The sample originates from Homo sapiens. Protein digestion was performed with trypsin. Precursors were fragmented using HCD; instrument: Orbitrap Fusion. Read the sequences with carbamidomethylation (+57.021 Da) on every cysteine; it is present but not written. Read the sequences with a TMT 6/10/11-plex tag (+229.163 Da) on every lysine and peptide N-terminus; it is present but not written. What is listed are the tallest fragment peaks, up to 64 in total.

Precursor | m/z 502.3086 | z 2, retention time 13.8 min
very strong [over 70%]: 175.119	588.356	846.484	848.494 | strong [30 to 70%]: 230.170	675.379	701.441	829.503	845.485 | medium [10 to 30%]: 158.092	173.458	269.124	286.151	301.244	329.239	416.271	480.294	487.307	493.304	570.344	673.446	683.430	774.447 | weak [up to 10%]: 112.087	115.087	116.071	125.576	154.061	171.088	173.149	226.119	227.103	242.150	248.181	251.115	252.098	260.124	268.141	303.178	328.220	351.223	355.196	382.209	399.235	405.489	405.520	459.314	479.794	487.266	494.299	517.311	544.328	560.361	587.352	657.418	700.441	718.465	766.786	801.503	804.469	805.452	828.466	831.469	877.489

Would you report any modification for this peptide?
Modifications to report: none.

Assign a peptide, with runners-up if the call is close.
VSATIQR
Conf.: 0.99
Alternative assignments: none

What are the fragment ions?
112.087 immonium R-NH3; 158.092 y1-NH3; 175.119 y1; 230.170 cleaved tag; 242.150 int IQ; 260.124 int SAT; 286.151 y2-NH3; 301.244 a1; 303.178 y2; 329.239 b1; 399.235 y3-NH3; 416.271 b2; 459.314 a3; 487.307 b3; 493.304 p-H2O²⁺; 517.311 y4; 560.361 a4; 570.344 b4-H2O; 588.356 b4; 673.446 a5; 675.379 y6; 683.430 b5-H2O; 701.441 b5; 801.503 a6; 829.503 b6